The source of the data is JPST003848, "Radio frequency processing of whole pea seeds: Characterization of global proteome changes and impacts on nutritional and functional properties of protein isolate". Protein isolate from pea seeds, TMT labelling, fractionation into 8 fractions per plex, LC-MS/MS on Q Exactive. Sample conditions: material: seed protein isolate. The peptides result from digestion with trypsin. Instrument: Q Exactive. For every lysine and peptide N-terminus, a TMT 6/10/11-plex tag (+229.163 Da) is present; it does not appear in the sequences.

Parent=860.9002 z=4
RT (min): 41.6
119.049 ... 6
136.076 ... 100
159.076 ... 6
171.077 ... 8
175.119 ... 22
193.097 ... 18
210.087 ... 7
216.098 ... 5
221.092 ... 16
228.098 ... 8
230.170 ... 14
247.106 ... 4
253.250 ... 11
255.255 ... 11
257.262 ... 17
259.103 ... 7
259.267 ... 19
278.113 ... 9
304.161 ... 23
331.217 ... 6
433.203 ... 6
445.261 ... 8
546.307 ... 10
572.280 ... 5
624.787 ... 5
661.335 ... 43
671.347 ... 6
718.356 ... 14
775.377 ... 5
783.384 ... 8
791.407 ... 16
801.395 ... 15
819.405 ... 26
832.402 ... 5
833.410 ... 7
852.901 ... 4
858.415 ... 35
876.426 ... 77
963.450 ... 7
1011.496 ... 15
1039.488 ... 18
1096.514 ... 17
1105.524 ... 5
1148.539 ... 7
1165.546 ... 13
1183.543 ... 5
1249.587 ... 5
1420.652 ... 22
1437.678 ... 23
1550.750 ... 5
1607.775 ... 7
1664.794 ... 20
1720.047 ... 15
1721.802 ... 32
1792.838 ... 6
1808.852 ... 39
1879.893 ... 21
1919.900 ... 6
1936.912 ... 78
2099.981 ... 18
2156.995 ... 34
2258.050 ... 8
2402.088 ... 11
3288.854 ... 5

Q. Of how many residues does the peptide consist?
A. Residue count: 32.

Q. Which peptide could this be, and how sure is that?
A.
#1 TNTDGTGYGSTGYGASGGGIGNTGQEYVREER (confidence 0.99)

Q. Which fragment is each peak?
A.
mz,ion
136.076,imm Y
159.076,int GT
175.119,y1
193.097,int GY-CO
216.098,int NT
221.092,int GY
230.170,intact tag
259.103,int SGGG
278.113,int GYG
304.161,y2
331.217,b1
433.203,y3
445.261,b2
546.307,b3
572.280,y4-NH3
661.335,b4
671.347,y5-NH3
718.356,b5
791.407,a6
801.395,b6-H2O
819.405,b6
852.901,y16-NH3(2+)
858.415,b7-H2O
876.426,b7
963.450,y7-NH3
1011.496,a8
1039.488,b8
1096.514,b9
1148.539,y9-NH3
1183.543,b10
1249.587,y10-NH3
1420.652,y12-NH3
1437.678,y12
1550.750,y13
1607.775,y14
1664.794,y15
1808.852,y17
1879.893,y18
1919.900,y19-NH3
1936.912,y19
2099.981,y20
2156.995,y21
2258.050,y22
2402.088,y24

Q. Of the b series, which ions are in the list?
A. b1, b2, b3, b4, b5, b6, b7, b8, b9 and b10.

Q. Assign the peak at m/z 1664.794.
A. The signal at m/z 1664.794 is annotated y15: the last 15 residues (GGIGNTGQEYVREER), charge 1+.